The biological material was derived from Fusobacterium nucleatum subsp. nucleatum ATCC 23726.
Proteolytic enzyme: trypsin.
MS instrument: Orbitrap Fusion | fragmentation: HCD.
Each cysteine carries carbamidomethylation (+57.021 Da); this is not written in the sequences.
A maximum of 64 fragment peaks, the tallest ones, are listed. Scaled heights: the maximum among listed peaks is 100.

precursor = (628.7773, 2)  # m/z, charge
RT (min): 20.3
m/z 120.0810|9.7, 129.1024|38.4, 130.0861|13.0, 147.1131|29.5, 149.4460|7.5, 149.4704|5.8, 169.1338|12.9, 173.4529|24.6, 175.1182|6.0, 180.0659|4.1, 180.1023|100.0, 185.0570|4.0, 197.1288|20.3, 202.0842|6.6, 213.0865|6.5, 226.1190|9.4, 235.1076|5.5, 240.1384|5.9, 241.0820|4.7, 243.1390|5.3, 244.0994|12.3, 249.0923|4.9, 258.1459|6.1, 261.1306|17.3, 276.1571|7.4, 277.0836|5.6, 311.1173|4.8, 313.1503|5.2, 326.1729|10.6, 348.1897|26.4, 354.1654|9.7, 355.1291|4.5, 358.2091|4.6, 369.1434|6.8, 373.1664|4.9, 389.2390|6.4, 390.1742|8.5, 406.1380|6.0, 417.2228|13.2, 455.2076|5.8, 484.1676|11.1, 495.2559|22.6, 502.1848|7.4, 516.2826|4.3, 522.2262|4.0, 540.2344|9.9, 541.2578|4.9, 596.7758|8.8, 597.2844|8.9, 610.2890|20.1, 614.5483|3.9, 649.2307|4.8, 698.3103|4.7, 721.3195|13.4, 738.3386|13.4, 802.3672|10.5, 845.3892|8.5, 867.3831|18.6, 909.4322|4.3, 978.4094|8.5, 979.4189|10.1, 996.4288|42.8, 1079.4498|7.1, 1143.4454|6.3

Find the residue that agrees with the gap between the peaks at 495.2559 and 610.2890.
For a gap of 115.0331, the match is aspartate (D), with residue mass 115.0269.

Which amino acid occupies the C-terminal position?
Lysine, K.

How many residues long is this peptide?
10 residues long.

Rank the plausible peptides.
LM[Oxidation]EEQDFSNK, 0.99

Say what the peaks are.
120.0810,immonium F
129.1024,y1-H2O
130.0861,y1-NH3
147.1131,y1
197.1288,b2-CH4SO
261.1306,b2
326.1729,b3-CH4SO
348.1897,y3
390.1742,b3
495.2559,y4
596.7758,prec-CH4SO^2
610.2890,y5
721.3195,y6-NH3
738.3386,y6
867.3831,y7
978.4094,y8-H2O
979.4189,y8-NH3
996.4288,y8
1143.4454,y9

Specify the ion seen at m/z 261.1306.
The peak at m/z 261.1306 belongs to b2, i.e. the first 2 residues (LM), charge 1+.

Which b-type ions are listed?
b2 and b3.